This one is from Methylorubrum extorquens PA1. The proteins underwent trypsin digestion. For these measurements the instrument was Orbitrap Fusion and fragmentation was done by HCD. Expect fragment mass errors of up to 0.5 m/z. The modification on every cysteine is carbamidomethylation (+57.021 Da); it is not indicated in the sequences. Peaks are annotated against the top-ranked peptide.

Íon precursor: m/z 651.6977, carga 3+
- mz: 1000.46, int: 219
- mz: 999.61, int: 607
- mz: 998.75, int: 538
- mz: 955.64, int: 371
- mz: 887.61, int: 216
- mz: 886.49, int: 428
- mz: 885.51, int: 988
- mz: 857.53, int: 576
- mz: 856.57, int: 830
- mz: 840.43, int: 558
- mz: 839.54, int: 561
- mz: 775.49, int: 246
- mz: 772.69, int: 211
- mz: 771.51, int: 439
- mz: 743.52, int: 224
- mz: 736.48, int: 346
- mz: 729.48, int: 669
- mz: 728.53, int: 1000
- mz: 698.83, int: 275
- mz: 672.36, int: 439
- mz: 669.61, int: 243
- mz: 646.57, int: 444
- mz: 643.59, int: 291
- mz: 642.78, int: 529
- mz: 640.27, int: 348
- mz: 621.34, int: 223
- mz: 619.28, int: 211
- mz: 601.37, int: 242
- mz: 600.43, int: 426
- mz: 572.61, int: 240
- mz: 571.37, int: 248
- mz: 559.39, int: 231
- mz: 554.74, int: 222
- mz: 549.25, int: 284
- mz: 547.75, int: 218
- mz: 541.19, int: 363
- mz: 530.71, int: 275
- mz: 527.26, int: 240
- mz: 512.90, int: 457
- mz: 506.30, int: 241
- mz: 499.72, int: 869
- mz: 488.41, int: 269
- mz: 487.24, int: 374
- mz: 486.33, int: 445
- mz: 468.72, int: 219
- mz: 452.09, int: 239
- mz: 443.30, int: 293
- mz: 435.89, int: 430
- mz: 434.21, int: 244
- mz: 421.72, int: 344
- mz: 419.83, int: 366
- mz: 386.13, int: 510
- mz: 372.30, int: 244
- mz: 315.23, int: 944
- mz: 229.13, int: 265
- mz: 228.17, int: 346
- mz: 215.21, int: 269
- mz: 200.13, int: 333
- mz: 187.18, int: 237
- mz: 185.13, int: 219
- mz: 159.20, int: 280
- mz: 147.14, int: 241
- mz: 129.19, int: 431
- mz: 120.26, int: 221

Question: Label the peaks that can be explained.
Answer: [(147.14, "y1 +K"), (315.23, "y3 +PA"), (600.43, "y6 +LTA"), (728.53, "y8 +GA"), (856.57, "y9 +Q"), (955.64, "y10 +V"), (571.37, "b5"), (672.36, "b6 +T"), (771.51, "b7 +V"), (885.51, "b8 +N"), (443.30, "b8²⁺"), (499.72, "b9²⁺ +L"), (549.25, "b10²⁺ +V"), (129.19, "y1-H2O"), (775.49, "b15-H2O²⁺"), (200.13, "b3²⁺ or y2-H2O"), (772.69, "b7 13C"), (857.53, "y9 13C"), (886.49, "b8 13C")]

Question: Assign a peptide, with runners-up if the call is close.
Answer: ERLGDTVNLVQGALTAPAK (very high)

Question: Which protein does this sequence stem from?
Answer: Protein-L-isoaspartate O-methyltransferase (KEC54_26855, A0AAX3WEX1), residues 122 to 140.

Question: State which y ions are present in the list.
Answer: y1, y3, y6, y8, y9 and y10.